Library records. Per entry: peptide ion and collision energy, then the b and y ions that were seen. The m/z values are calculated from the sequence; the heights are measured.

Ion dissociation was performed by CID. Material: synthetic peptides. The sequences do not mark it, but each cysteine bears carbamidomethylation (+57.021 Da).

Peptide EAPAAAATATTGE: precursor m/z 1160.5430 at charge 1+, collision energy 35
mz=440.214 intensity=1 ion=b5
mz=511.251 intensity=6 ion=b6
mz=579.262 intensity=11 ion=y6
mz=582.288 intensity=19 ion=b7
mz=650.299 intensity=16 ion=y7
mz=683.336 intensity=28 ion=b8
mz=721.336 intensity=10 ion=y8
mz=754.373 intensity=76 ion=b9
mz=792.373 intensity=15 ion=y9
mz=855.421 intensity=52 ion=b10
mz=956.468 intensity=41 ion=b11
mz=960.463 intensity=100 ion=y11
mz=1013.490 intensity=46 ion=b12
mz=1031.500 intensity=8 ion=y12

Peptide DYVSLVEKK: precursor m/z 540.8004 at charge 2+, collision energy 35
mz=252.163 intensity=11 ion=y4(2+)
mz=275.208 intensity=38 ion=y2
mz=279.098 intensity=74 ion=b2
mz=352.221 intensity=2 ion=y6(2+)
mz=378.166 intensity=16 ion=b3
mz=401.755 intensity=32 ion=y7(2+)
mz=404.250 intensity=16 ion=y3
mz=465.198 intensity=13 ion=b4
mz=483.287 intensity=70 ion=y8(2+)
mz=503.319 intensity=41 ion=y4
mz=578.282 intensity=8 ion=b5
mz=616.403 intensity=16 ion=y5
mz=677.350 intensity=12 ion=b6
mz=703.435 intensity=100 ion=y6
mz=802.503 intensity=70 ion=y7
mz=806.393 intensity=21 ion=b7
mz=965.567 intensity=1 ion=y8

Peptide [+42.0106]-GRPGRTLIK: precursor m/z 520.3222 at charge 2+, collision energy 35
mz=256.140 intensity=55 ion=b2
mz=260.197 intensity=10 ion=y2
mz=283.662 intensity=8 ion=b5(2+)
mz=334.185 intensity=15 ion=b6(2+)
mz=353.193 intensity=2 ion=b3
mz=373.281 intensity=9 ion=y3
mz=390.727 intensity=36 ion=b7(2+)
mz=392.756 intensity=12 ion=y7(2+)
mz=410.215 intensity=3 ion=b4
mz=447.269 intensity=72 ion=b8(2+)
mz=470.806 intensity=3 ion=y8(2+)
mz=474.329 intensity=10 ion=y4
mz=566.316 intensity=9 ion=b5
mz=630.430 intensity=2 ion=y5
mz=667.363 intensity=2 ion=b6
mz=687.451 intensity=2 ion=y6
mz=780.448 intensity=3 ion=b7
mz=784.504 intensity=100 ion=y7
mz=893.532 intensity=6 ion=b8

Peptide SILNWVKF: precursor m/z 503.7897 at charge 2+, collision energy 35
mz=166.086 intensity=28 ion=y1
mz=201.123 intensity=37 ion=b2
mz=290.168 intensity=2 ion=y4(2+)
mz=294.181 intensity=44 ion=y2
mz=314.207 intensity=8 ion=b3
mz=347.190 intensity=3 ion=y5(2+)
mz=393.250 intensity=14 ion=y3
mz=403.732 intensity=17 ion=y6(2+)
mz=421.250 intensity=11 ion=b7(2+)
mz=428.250 intensity=9 ion=b4
mz=460.274 intensity=17 ion=y7(2+)
mz=579.329 intensity=11 ion=y4
mz=614.330 intensity=10 ion=b5
mz=693.372 intensity=22 ion=y5
mz=713.398 intensity=47 ion=b6
mz=806.456 intensity=100 ion=y6
mz=841.493 intensity=43 ion=b7

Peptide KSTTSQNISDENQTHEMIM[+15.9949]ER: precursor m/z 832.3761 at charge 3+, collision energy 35
mz=304.162 intensity=2 ion=y2
mz=418.230 intensity=2 ion=b4
mz=451.197 intensity=11 ion=y3
mz=481.215 intensity=17 ion=y7(2+)
mz=505.262 intensity=2 ion=b5
mz=531.757 intensity=9 ion=b10(2+)
mz=564.281 intensity=15 ion=y4
mz=595.768 intensity=2 ion=y9(2+)
mz=596.278 intensity=6 ion=b11(2+)
mz=633.320 intensity=4 ion=b6
mz=652.790 intensity=17 ion=y10(2+)
mz=653.299 intensity=21 ion=b12(2+)
mz=695.321 intensity=34 ion=y5
mz=717.311 intensity=70 ion=y11(2+)
mz=747.363 intensity=9 ion=b7
mz=767.853 intensity=6 ion=b14(2+)
mz=774.825 intensity=9 ion=y12(2+)
mz=818.341 intensity=49 ion=y13(2+)
mz=824.364 intensity=43 ion=y6
mz=836.382 intensity=2 ion=b15(2+)
mz=860.447 intensity=19 ion=b8
mz=874.883 intensity=11 ion=y14(2+)
mz=900.903 intensity=32 ion=b16(2+)
mz=931.904 intensity=26 ion=y15(2+)
mz=947.479 intensity=11 ion=b9
mz=961.423 intensity=36 ion=y7
mz=966.424 intensity=15 ion=b17(2+)
mz=995.933 intensity=11 ion=y16(2+)
mz=1022.966 intensity=13 ion=b18(2+)
mz=1039.449 intensity=34 ion=y17(2+)
mz=1062.506 intensity=53 ion=b10
mz=1089.973 intensity=30 ion=y18(2+)
mz=1096.483 intensity=4 ion=b19(2+)
mz=1140.497 intensity=43 ion=y19(2+)
mz=1161.005 intensity=6 ion=b20(2+)
mz=1184.013 intensity=100 ion=y20(2+)
mz=1190.529 intensity=2 ion=y9
mz=1191.549 intensity=17 ion=b11
mz=1304.572 intensity=4 ion=y10
mz=1305.592 intensity=9 ion=b12
mz=1433.650 intensity=6 ion=b13
mz=1534.698 intensity=9 ion=b14
mz=1635.674 intensity=4 ion=y13